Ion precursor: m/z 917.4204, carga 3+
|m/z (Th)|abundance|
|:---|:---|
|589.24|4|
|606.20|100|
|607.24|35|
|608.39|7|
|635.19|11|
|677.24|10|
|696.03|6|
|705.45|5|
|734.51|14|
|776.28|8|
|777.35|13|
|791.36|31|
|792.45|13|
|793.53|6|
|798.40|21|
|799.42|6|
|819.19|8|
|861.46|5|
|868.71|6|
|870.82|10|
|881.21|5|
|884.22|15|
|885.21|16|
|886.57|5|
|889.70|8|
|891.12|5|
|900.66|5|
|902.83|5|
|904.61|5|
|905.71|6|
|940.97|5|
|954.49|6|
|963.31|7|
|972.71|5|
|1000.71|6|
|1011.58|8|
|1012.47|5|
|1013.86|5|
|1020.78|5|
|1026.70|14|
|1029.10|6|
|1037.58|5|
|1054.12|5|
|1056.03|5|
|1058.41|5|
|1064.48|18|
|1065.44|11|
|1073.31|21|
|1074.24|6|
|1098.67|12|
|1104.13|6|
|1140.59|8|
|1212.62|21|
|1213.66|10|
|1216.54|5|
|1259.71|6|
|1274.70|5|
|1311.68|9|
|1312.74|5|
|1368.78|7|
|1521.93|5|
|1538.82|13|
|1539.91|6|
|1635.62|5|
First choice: [TMT6plex]-NQYYNNNGNGGINSGYGGAPGYNR
How sure: near certain
Theoretical neutral mass: 2749.2432 Da | Precursor mass error: -1.4 ppm | Explained intensity: 62% | Species: Drosophila melanogaster | Neutral mass: 2749.239 Da | Order taken from the database: N1-Y3, G11-I12, P20-R24
Ion assignments: {"y5": 606.20, "y6": 677.24, "y7": 734.51, "y8": 791.36, "y9": 954.49, "y10": 1011.58, "y11": 1098.67, "y12": 1212.62, "y16^2+": 777.35, "b3": 635.19, "b4": 798.40, "b6": 1026.70, "b7": 1140.59, "b9": 1311.68, "b10": 1368.78, "b12": 1538.82, "b14^2+": 870.82, "b18^2+": 1037.58, "b19^2+": 1073.31, "y5 13C": 607.24, "y8 13C": 792.45, "b4 13C": 799.42, "y10 13C": 1012.47, "y12 13C": 1213.66, "b9 13C": 1312.74, "b12 13C": 1539.91}

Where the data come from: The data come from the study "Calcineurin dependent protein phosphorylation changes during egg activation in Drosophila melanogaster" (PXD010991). The sample was sourced from Drosophila melanogaster. The protein sample was treated with trypsin for digestion. Instrument used: Orbitrap Fusion. The fragment scans are low resolution (about ±0.5 m/z).